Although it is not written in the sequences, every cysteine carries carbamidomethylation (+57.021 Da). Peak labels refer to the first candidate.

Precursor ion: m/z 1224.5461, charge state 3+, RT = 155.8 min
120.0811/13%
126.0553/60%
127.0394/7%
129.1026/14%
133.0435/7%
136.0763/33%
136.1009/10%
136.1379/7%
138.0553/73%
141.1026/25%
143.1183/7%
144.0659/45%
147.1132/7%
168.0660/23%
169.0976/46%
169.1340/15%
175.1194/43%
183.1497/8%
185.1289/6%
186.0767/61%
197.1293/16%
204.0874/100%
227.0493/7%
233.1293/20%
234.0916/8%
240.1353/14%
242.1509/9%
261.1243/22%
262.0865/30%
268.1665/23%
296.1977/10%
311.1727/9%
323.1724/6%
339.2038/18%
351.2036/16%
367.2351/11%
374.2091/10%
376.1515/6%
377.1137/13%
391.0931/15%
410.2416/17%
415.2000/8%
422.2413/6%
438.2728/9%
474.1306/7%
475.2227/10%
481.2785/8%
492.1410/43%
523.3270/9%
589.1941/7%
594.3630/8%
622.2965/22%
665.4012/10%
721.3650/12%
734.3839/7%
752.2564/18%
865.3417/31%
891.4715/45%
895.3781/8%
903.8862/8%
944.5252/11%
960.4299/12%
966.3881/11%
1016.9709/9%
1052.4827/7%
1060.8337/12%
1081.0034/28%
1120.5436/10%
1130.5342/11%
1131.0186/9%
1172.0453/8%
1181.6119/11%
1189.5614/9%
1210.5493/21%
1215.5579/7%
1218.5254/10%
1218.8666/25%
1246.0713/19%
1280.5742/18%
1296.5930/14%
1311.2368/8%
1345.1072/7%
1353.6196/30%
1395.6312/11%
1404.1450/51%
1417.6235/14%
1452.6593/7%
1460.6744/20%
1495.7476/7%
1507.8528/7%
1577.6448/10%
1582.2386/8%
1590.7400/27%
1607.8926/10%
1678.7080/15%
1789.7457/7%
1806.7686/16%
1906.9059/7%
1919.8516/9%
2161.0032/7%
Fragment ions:
- y25++, 1404.1450
- y8, 891.4715
- b4, 492.1410
- y1, 175.1194
- imm. Y, 136.0763
- b7, 865.3417
- b2, 262.0865
- y24++, 1353.6196
- y19++, 1081.0034
- y28++, 1590.7400
- precursor-NH3+++, 1218.8666
- internal PY, 261.1243
- y5, 622.2965
- y21++, 1210.5493
- internal PY-CO, 233.1293
- y26++, 1460.6744
- y22++, 1246.0713
- b6, 752.2564
- y11, 1280.5742
- y15, 1806.7686
- y14, 1678.7080
- internal CDD, 391.0931
- y12, 1417.6235
- y23++, 1296.5930
- b3, 377.1137
- imm. F, 120.0811
- y16++, 960.4299
- y6, 721.3650
- y25-NH3++, 1395.6312
- y20++, 1130.5342
- b8, 966.3881
- y4, 475.2227
- y10, 1120.5436
- internal PYL, 374.2091
- y17++, 1016.9709
- y16, 1919.8516
- internal IQ, 242.1509
- y15++, 903.8862
- y15-NH3++, 895.3781
- a2, 234.0916
- y28-NH3++, 1582.2386
- y24-NH3++, 1345.1072
- b4-H2O, 474.1306
- imm. C(cam), 133.0435
- y19, 2161.0032
- y15-NH3, 1789.7457
- b5, 589.1941
- y18++, 1052.4827
- internal DPY, 376.1515
- internal AL, 185.1289
Suggested sequence: TCDDPYLTNTACVGALIQTCHCNDGLVFNADR - 99%
Chemical formula: C151H235N45O54S4 | Theoretical neutral mass: 3670.5909 Da | Precursor mass error: +7.0 ppm | Share of listed intensity explained: 50% | Bond coverage: 25 of 31

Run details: The origin of the sample is Bombyx mori. Conditions of this sample: extract: HILIC glycopeptide enrichment, trypsin in-solution digest. Enzyme used for proteolysis: trypsin. Instrument = Q Exactive HF; fragmentation = HCD.